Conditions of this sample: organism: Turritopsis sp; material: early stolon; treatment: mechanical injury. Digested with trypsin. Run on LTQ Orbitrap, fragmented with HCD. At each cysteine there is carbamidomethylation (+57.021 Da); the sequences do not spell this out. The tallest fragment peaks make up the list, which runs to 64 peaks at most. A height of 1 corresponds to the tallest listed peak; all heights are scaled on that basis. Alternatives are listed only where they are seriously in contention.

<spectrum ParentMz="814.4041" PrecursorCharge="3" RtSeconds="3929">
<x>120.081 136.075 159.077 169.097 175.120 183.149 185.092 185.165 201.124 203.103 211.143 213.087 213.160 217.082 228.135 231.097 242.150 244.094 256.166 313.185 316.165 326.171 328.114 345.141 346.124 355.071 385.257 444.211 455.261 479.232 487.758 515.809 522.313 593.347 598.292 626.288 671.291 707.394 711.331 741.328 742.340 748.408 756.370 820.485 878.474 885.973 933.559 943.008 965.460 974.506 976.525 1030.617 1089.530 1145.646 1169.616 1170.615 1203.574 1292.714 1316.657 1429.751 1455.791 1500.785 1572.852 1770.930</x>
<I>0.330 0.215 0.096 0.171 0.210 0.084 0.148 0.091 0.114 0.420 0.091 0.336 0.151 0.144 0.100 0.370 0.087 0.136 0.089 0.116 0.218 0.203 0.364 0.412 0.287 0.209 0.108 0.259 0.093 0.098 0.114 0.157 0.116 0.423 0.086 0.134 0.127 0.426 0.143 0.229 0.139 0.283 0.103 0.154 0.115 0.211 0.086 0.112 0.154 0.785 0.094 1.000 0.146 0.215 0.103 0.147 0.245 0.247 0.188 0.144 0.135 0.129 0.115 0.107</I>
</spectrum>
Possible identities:
  TEDPDLPAFYFDPLINPIAHR	probable
Modifications: none | Mass error: -6.5 ppm | Intensity explained: 55% | Backbone bonds with an ion: 12 of 20 | Observed mass: 2440.190 Da | Residues whose order the peaks leave open: T1-E2, P4-L6, P7-F9, P17-H20
Peak identities:
120.081 imm(F)
136.075 imm(Y)
169.097 int. PA
175.120 y(1)
183.149 int. LP-28
203.103 a(2)
211.143 int. LP
213.087 b(2)-18
228.135 int. IN
231.097 b(2)
316.165 int. PAF
326.171 int. PDL
328.114 b(3)-18
346.124 b(3)
479.232 int. PAFY
515.809 y(9)^2+
593.347 y(5)
671.291 b(6)
707.394 y(6)
741.328 int. PAFYFD
820.485 y(7)
885.973 y(15)^2+
933.559 y(8)
1030.617 y(9)
1145.646 y(10)
1292.714 y(11)
1455.791 y(12)
1770.930 y(15)